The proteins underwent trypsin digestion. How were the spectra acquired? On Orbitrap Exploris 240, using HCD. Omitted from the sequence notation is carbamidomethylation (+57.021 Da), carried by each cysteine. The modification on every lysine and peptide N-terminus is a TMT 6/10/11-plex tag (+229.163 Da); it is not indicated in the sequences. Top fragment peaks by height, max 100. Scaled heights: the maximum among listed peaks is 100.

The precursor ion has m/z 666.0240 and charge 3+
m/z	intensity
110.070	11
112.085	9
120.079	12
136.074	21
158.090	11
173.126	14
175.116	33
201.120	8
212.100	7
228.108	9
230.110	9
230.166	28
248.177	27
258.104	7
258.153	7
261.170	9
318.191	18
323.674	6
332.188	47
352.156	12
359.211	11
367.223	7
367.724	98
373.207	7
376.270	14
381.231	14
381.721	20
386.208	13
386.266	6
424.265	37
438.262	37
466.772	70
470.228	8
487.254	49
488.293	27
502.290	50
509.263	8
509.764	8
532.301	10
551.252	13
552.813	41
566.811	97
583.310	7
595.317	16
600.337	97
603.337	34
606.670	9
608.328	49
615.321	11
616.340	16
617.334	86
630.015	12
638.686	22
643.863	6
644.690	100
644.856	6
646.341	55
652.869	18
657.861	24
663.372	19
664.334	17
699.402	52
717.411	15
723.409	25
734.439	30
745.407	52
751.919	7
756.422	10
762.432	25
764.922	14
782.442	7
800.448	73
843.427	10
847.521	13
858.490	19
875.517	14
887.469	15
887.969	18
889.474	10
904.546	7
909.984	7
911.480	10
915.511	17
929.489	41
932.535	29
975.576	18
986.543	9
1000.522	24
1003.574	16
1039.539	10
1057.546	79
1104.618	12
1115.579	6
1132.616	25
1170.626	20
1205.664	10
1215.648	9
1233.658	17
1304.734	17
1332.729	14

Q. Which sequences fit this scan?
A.
- RYNVLGAETVLTQM(+15.99)R - 99%

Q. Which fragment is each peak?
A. 644.690 [precursor-CH4SO 3+], 566.811 [b8 2+], 600.337 [y5-CH4SO], 617.334 [b9 2+], 1057.546 [y10-CH4SO], 800.448 [y7-CH4SO], 466.772 [b6 2+], 646.341 [b3-NH3], 699.402 [y6-CH4SO], 745.407 [b4-NH3], 502.290 [b7 2+], 487.254 [y4-CH4SO], 608.328 [b9-H2O 2+], 332.188 [b3 2+], 929.489 [y8-CH4SO], 438.262 [b5 2+], 175.116 [y1], 734.439 [a4], 932.535 [b6], 230.166 [whole tag], 1132.616 [b8], 762.432 [b4], 723.409 [b11 2+], 1000.522 [y9-CH4SO], 657.861 [b10-H2O 2+], 136.074 [imm Y], 381.721 [b4 2+], 1170.626 [y11-CH4SO], 858.490 [b5-NH3], 663.372 [b3], 975.576 [a7], 915.511 [b6-NH3], 1233.658 [b9], 1304.734 [a10], 664.334 [y5], 1003.574 [b7], 875.517 [b5], 1332.729 [b10], 173.126 [internal TV-CO], 764.922 [b12-H2O 2+], 847.521 [a5], 551.252 [y4], 386.208 [y3-CH4SO], 1104.618 [a8], 158.090 [y1-NH3], 911.480 [b14 2+], 1205.664 [a9], 532.301 [b2-NH3], 230.110 [internal TQ], 1215.648 [b9-H2O], 986.543 [b7-NH3], 112.085 [imm R-NH3], 201.120 [internal TV], 373.207 [b4-NH3 2+], 904.546 [a6], 258.104 [internal GAE], 258.153 [y2-CH4SO], 212.100 [internal TQ-H2O], 386.266 [b1], 323.674 [b3-NH3 2+], 1115.579 [b8-NH3]

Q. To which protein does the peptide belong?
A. Heterogeneous nuclear ribonucleoprotein U-like protein 2 (Hnrnpul2, Q00PI9), residues 478 to 492.

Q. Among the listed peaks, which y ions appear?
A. y1, y4 and y5.